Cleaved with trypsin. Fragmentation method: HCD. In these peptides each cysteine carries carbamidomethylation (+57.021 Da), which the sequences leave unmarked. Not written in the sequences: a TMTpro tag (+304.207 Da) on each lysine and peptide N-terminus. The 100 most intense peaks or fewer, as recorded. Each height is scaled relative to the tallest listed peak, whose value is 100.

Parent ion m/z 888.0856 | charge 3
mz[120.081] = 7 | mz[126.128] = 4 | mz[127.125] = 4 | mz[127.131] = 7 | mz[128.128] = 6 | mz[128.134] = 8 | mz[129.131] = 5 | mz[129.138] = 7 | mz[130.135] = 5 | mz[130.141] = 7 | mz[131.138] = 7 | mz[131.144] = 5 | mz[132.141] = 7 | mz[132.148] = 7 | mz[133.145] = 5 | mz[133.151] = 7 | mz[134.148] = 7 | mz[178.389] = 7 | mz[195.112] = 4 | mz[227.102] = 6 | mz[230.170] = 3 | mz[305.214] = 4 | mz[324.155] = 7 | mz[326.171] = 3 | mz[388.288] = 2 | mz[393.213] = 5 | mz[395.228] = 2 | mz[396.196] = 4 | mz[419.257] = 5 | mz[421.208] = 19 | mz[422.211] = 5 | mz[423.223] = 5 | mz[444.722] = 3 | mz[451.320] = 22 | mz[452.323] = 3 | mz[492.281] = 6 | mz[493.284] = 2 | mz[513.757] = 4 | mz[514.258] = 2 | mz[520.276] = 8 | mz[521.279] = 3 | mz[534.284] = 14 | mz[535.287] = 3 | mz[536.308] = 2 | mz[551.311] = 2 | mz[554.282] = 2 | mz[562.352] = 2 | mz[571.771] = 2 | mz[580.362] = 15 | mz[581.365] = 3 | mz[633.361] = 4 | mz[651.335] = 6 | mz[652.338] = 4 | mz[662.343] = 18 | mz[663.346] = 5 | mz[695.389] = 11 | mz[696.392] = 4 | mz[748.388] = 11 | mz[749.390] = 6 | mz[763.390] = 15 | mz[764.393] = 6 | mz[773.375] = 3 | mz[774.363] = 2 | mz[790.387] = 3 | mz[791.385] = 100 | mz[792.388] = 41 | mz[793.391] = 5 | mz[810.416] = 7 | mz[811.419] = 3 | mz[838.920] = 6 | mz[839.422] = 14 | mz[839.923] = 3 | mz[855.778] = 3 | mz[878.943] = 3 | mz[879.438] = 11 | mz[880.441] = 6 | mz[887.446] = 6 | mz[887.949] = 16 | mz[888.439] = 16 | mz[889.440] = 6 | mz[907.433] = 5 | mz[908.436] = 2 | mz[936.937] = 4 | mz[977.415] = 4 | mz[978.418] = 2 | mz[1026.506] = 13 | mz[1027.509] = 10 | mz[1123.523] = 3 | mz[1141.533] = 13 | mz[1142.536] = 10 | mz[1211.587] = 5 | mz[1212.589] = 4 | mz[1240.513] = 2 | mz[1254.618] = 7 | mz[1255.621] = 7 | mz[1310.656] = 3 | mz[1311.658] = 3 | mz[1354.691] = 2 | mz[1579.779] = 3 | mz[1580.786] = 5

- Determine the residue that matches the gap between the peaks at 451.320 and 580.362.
  gap=129.042; residue=glutamate (E); residue mass=129.043

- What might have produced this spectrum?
  * NDQEPPPEVLDFS[Phospho]DDEK, secure

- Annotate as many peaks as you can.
  120.081 imm F, 126.128 reporter, 127.125 reporter, 127.131 reporter, 128.128 reporter, 128.134 reporter, 129.131 reporter, 129.138 reporter, 130.135 reporter, 130.141 reporter, 131.138 reporter, 131.144 reporter, 132.141 reporter, 132.148 reporter, 133.145 reporter, 133.151 reporter, 134.148 reporter, 195.112 internal PP, 227.102 internal EP, 305.214 intact tag, 324.155 internal EPP, 326.171 internal PEV, 419.257 b1, 421.208 internal EPPP, 422.211 internal EPPP isotope, 423.223 internal PPEV, 451.320 y1, 452.323 y1 isotope, 513.757 y6-H3PO4 2+, 514.258 y6-H3PO4 2+ isotope, 520.276 internal PPPEV, 521.279 internal PPPEV isotope, 534.284 b2, 535.287 b2 isotope, 536.308 internal PPEVL, 554.282 internal PEVLD, 562.352 y2-H2O, 580.362 y2, 581.365 y2 isotope, 633.361 internal PPPEVL, 651.335 internal PPEVLD, 652.338 internal PPEVLD isotope, 662.343 b3, 663.346 b3 isotope, 695.389 y3, 696.392 y3 isotope, 763.390 a4, 764.393 a4 isotope, 773.375 b4-H2O, 774.363 b4-NH3, 790.387 y11-H3PO4 2+, 791.385 b4, 792.388 b4 isotope, 793.391 b4 2nd isotope, 810.416 y4, 811.419 y4 isotope, 838.920 y12-H3PO4 2+, 879.438 y5-H3PO4, 880.441 y5-H3PO4 isotope, 977.415 y5, 978.418 y5 isotope, 1026.506 y6-H3PO4, 1027.509 y6-H3PO4 isotope, 1141.533 y7-H3PO4, 1142.536 y7-H3PO4 isotope, 1211.587 b8, 1212.589 b8 isotope, 1254.618 y8-H3PO4, 1255.621 y8-H3PO4 isotope, 1310.656 b9, 1311.658 b9 isotope, 1579.779 y11-H3PO4